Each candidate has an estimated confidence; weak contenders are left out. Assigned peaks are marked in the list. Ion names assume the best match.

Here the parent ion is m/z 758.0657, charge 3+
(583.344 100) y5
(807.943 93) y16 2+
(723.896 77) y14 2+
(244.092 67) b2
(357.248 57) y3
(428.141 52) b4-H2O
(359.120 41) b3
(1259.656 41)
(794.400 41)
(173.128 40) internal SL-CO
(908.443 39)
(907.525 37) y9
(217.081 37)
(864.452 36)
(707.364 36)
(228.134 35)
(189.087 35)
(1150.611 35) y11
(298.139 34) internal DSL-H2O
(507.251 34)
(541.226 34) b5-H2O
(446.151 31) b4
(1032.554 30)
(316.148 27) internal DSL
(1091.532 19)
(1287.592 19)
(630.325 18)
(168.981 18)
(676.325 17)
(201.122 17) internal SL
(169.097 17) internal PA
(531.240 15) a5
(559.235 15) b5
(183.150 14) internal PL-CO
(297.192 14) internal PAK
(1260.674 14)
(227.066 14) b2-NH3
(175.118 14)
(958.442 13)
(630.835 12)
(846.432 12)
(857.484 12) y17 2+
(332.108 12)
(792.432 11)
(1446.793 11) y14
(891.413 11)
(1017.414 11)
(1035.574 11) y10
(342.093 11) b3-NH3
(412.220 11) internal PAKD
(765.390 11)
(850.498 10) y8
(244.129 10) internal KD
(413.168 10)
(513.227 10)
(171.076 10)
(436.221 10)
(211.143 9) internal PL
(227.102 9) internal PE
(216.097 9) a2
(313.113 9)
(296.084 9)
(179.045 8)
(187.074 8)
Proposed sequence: DQDSLVPAPAKDQGPAVPEPLK [secure, 99%]
PTMs: none
Bond coverage: 12 of 21
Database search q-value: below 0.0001
Neutral mass: 2271.175 Da

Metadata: Organisms in this study: Macaca mulatta and Rattus norvegicus. Experimental condition: material: dorsolateral prefrontal cortex; time: 7 years of age; age group: young; extract: heat-stable fraction, total lysate (unenriched). The enzyme used for digestion was trypsin. Acquired on Q Exactive.